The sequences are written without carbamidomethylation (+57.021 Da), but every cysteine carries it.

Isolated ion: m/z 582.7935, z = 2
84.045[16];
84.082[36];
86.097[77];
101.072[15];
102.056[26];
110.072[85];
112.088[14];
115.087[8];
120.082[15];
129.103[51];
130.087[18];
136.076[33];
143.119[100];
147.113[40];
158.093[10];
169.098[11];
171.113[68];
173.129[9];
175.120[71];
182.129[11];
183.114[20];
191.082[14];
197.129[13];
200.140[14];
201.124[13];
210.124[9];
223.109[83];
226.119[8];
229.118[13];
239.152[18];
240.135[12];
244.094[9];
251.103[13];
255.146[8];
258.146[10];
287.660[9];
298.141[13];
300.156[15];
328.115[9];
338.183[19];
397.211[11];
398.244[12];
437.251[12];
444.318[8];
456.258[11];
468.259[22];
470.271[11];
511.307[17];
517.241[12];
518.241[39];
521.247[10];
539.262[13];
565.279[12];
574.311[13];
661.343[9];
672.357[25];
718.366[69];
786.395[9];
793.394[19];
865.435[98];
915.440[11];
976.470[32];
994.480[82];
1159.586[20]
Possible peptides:
#1 AVEFGSHVYR (confidence 0.99)
Modifications: none
Calculated mass: 1163.5724 Da
Precursor error: +0.1 ppm
Cleavages seen: 8 of 9
Source protein: HTH-type transcriptional repressor YvoA (yvoA1, A0ABY3YVQ9)
Order not shown by the fragments: A1-V2
Assigned peaks:
84.05 → E-H2O immonium
102.06 → E immonium
110.07 → H immonium
112.09 → R-NH3 immonium
120.08 → F immonium
136.08 → Y immonium
143.12 → a2
158.09 → y1-NH3
171.11 → b2
175.12 → y1
201.12 → int VE-CO
229.12 → int VE
300.16 → b3
338.18 → y2
437.25 → y3
574.31 → y4
661.34 → y5
718.37 → y6
865.44 → y7
976.47 → y8-H2O
994.48 → y8

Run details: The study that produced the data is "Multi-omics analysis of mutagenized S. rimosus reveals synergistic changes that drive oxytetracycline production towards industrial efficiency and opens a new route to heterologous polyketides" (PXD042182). Sample from Streptomyces rimosus subsp. rimosus. Sample conditions: material: cells. The protease used was trypsin. Acquired on Q Exactive HF. The peak lists were processed by MaxQuant, which moves fragments of known charge to their 1+ m/z.